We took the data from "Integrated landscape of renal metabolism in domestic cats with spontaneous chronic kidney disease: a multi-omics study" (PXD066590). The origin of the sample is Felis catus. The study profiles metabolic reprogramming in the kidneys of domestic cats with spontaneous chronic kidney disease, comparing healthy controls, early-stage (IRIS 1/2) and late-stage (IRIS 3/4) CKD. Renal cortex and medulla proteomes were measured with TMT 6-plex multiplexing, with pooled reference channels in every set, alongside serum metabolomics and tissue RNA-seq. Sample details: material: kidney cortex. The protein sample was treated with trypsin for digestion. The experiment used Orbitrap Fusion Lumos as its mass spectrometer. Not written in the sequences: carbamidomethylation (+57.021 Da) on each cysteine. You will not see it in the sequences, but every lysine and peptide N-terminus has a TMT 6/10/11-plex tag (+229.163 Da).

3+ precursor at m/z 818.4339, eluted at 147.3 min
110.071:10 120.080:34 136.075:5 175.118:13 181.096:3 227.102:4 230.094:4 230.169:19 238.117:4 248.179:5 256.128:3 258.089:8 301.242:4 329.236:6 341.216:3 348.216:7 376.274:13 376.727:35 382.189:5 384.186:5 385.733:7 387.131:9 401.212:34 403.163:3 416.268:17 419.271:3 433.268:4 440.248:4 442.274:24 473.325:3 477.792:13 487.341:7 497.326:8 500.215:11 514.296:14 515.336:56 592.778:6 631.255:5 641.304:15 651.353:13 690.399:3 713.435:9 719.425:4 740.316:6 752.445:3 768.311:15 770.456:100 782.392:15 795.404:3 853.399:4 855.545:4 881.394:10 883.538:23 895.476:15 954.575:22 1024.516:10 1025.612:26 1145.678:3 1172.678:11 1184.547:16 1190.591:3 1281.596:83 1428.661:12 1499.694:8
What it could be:
- VSVPTGLAAFPCELMHIPER 99%
Modified residues: only the fixed ones; Molecular formula: C107[13C]4H178N27[15N]O30S2; Explained intensity: 81%; Bond coverage: 17 of 19; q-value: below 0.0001; Protein match: Epoxide hydrolase N-terminal domain-containing protein (EPHX1, A0ABI7WRD4); Protein positions: 664-683; Organism: Felis catus; Residues the ladder does not order: P4-T5, P18-E19
What each peak is:
Imm-H	110.071
Imm-F	120.080
y1	175.118
PE internal	227.102
PC-CO internal	230.094
intact tag	230.169
PTG-H2O internal	238.117
PTG internal	256.128
PC internal	258.089
a1	301.242
b1	329.236
LMH internal	382.189
y3-NH3	384.186
PCE internal	387.131
y3	401.212
CEL internal	403.163
b2	416.268
PTGLA internal	440.248
a3	487.341
b3-H2O	497.326
PCEL internal	500.215
y4	514.296
b3	515.336
y9 2+	592.778
PCELM internal	631.255
y10 2+	641.304
y5	651.353
b5	713.435
b6-H2O	752.445
PCELMH internal	768.311
b6	770.456
y6	782.392
a7	855.545
b7	883.538
y7	895.476
b8	954.575
y8	1024.516
b9	1025.612
b10	1172.678
y9	1184.547
y10	1281.596
y11	1428.661
y12	1499.694